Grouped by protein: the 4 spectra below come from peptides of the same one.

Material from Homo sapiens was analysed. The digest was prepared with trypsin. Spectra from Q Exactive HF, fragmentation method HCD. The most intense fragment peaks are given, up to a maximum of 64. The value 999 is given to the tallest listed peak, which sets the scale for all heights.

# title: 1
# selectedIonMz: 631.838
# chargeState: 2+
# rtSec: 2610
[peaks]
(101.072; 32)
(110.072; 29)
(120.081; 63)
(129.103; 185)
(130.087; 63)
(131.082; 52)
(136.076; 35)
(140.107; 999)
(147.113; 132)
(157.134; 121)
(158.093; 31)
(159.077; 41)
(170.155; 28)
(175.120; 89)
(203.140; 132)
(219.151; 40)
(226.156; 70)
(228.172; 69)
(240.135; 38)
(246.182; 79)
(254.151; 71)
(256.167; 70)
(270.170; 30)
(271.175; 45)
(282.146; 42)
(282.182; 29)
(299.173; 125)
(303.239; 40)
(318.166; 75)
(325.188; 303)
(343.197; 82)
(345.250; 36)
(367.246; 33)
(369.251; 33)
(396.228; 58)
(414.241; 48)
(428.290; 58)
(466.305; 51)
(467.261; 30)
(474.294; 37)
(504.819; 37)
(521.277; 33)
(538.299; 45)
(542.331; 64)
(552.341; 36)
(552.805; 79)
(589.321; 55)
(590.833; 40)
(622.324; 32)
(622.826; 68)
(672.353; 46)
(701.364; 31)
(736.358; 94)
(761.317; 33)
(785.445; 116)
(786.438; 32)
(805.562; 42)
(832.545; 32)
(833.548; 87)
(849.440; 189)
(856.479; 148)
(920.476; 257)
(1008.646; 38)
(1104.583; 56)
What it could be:
  GTK[+56.0262]ALM[+15.9949]DEVVK [high, 90%]
Interpreted peaks:
y1-H2O	129.10
y1-NH3	130.09
a2	131.08
y1	147.11
b2	159.08
y2-H2O	228.17
y2	246.18
b3-H2O	325.19
b3	343.20
y3	345.25
int. K[+56.0262]AL	369.25
b4-H2O	396.23
b4	414.24
y4	474.29
y9²⁺	552.81
y5	589.32
p-H2O²⁺	622.83
y6	736.36
y7-CH4SO	785.45
y7	849.44
y8-CH4SO	856.48
y8	920.48

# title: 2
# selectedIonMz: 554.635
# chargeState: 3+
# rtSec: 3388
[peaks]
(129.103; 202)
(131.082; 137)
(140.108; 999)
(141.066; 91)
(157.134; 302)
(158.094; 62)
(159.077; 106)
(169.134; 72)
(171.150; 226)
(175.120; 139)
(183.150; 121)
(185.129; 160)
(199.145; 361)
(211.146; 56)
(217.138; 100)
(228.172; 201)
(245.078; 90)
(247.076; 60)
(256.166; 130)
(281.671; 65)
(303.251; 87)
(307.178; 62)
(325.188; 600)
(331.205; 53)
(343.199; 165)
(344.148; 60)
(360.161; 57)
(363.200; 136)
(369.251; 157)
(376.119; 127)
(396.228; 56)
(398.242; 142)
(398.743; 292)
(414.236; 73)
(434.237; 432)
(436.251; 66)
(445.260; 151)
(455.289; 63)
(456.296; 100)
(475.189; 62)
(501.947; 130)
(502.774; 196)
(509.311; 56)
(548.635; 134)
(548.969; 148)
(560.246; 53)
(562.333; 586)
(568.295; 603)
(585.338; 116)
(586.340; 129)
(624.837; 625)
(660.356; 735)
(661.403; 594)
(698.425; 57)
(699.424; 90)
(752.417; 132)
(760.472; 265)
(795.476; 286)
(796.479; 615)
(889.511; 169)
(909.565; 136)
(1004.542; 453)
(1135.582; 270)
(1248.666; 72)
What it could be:
  GTK[+56.0262]ALMDEVVKATSR [high, 90%]
Interpreted peaks:
a2	131.08
b2-H2O	141.07
int. AL-CO	157.13
y1-NH3	158.09
b2	159.08
int. VV-CO	171.15
y1	175.12
int. AL	185.13
int. VV	199.15
int. VK	228.17
int. DE	245.08
int. MD	247.08
int. K[+56.0262]A	256.17
y5²⁺	281.67
b3-H2O	325.19
y6²⁺	331.21
b3	343.20
int. DEV	344.15
int. LMD	360.16
y3	363.20
int. K[+56.0262]AL	369.25
int. MDE	376.12
b4-H2O	396.23
b4	414.24
y4	434.24
y8-H2O²⁺	436.25
y8²⁺	445.26
int. MDEV	475.19
y13³⁺	501.95
y9²⁺	502.77
b5-H2O	509.31
p-H2O³⁺	548.64
p-H2O³⁺ M+1	548.97
y5	562.33
y10²⁺	568.30
y11²⁺	624.84
y12²⁺	660.36
y6	661.40
y13²⁺	752.42
y7	760.47
y8	889.51
y9	1004.54
y10	1135.58
y11	1248.67

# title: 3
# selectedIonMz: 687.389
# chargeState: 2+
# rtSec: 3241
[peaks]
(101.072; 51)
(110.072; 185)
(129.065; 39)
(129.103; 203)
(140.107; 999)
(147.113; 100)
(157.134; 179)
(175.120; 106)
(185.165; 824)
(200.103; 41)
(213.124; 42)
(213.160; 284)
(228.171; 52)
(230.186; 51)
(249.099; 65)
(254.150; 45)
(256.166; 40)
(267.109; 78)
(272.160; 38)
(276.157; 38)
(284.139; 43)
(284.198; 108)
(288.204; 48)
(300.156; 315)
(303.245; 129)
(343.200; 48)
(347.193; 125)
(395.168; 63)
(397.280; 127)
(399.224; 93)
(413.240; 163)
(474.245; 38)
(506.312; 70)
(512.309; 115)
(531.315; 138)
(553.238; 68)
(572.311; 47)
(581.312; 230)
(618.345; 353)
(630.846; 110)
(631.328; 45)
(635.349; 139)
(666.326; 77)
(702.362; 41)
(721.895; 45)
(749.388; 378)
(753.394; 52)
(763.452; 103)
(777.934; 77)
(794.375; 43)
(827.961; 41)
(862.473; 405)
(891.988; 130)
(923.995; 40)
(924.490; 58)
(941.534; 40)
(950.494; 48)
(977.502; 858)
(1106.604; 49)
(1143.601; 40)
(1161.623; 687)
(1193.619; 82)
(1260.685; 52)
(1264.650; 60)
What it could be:
  IVK[+56.0262]DLMSK[+56.0262]AEK [high, 90%]
Interpreted peaks:
y1-H2O	129.10
y1	147.11
a2	185.17
b2	213.16
int. K[+56.0262]A-CO	228.17
int. SK[+56.0262]-H2O	254.15
int. K[+56.0262]A	256.17
int. SK[+56.0262]	272.16
y2	276.16
int. VK[+56.0262]	284.20
int. K[+56.0262]D	300.16
int. SK[+56.0262]A	343.20
y3	347.19
b3	397.28
int. VK[+56.0262]D	399.22
int. K[+56.0262]DL	413.24
b4	512.31
y4	531.32
y9-H2O²⁺	572.31
y9²⁺	581.31
y5	618.35
y10²⁺	630.85
y6	749.39
y7	862.47
y8	977.50
y9-H2O	1143.60
y9	1161.62
y10	1260.69

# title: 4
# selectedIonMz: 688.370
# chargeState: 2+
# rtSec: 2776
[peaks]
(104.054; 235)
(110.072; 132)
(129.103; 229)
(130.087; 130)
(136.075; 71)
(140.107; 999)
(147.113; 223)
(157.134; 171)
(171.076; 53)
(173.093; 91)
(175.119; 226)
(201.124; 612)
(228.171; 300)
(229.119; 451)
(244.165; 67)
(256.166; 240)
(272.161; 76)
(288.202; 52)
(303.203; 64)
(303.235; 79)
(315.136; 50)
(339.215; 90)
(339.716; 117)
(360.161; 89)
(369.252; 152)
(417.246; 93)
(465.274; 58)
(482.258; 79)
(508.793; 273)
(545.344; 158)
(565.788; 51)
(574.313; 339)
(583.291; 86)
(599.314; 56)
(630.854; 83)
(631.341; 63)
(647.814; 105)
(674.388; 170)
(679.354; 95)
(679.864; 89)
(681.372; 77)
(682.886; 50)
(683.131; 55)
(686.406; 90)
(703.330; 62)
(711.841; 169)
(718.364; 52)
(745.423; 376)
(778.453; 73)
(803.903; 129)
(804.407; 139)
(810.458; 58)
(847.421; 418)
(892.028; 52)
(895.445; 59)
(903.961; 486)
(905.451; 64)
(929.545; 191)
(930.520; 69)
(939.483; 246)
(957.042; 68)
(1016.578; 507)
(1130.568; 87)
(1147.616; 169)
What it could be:
  DLMSK[+56.0262]AEKNGVK [high, 90%]
Interpreted peaks:
Imm-M	104.05
y1-H2O	129.10
y1-NH3	130.09
y1	147.11
a2	201.12
y2-H2O	228.17
b2	229.12
int. SK[+56.0262]-CO	244.17
int. K[+56.0262]A	256.17
int. SK[+56.0262]	272.16
y3	303.20
b3	360.16
y4	417.25
y8²⁺	465.27
y9²⁺	508.79
y5	545.34
b10²⁺	565.79
y10²⁺	574.31
y11²⁺	630.85
y6	674.39
p-NH3²⁺	679.86
y7	745.42
y8	929.55
y9	1016.58
b10	1130.57
y10	1147.62

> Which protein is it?
Phosphoglycerate kinase 1 (PGK1, P00558).

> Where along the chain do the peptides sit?
IVKDLMSKAEK (265-275), DLMSKAEKNGVK (268-279), GTKALMDEVVK (351-361), GTKALMDEVVKATSR (351-365).

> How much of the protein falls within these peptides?
Coverage = 30/417 residues = 7%.